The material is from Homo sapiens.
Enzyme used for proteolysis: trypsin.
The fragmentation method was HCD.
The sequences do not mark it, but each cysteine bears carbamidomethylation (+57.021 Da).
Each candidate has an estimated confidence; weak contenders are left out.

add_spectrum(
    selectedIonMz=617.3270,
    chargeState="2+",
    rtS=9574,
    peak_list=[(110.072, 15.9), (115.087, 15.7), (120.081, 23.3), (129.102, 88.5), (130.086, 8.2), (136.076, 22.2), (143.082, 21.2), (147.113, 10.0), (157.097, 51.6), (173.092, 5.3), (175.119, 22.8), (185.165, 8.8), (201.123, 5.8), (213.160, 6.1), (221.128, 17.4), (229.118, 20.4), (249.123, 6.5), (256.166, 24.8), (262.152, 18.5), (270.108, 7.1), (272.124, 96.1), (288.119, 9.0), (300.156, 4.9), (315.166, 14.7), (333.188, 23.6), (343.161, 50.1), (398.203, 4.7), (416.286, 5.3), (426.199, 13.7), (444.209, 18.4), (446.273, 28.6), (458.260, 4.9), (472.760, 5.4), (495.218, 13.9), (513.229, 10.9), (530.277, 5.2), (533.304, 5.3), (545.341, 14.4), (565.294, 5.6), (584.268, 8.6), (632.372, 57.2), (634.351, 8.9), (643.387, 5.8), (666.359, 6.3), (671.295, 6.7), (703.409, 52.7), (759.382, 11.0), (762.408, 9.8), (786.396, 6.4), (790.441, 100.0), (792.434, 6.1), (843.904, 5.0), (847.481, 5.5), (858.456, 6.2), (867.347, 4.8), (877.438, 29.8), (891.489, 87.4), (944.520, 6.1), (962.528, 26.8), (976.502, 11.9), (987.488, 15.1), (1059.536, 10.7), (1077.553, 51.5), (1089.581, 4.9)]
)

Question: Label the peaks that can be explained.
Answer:
m/z 129.102: a1+
m/z 157.097: b1+
m/z 173.092: internal-AT
m/z 175.119: y1+
m/z 185.165: internal-VL-CO
m/z 213.160: internal-VL
m/z 262.152: y2+
m/z 270.108: internal-DAT-H2O
m/z 272.124: b2+
m/z 288.119: internal-DAT
m/z 315.166: a3+
m/z 333.188: y3+
m/z 343.161: b3+
m/z 426.199: b4-H2O+
m/z 444.209: b4+
m/z 446.273: y4+
m/z 472.760: y10-H2O++
m/z 513.229: b5-H2O+
m/z 530.277: y11-H2O++
m/z 545.341: y5+
m/z 584.268: b6-H2O+
m/z 632.372: y6+
m/z 671.295: b7-H2O+
m/z 703.409: y7+
m/z 790.441: y8+
m/z 891.489: y9+
m/z 944.520: y10-H2O+
m/z 962.528: y10+
m/z 1059.536: b11+
m/z 1077.553: y11+

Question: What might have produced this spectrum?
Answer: [Carbamyl]-IDATSASVLASR
Reliability: 99%
Other candidates: none close

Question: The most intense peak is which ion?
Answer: The ion observed at m/z 790.441 is y8+. It represents the last 8 residues (SASVLASR), charge 1+.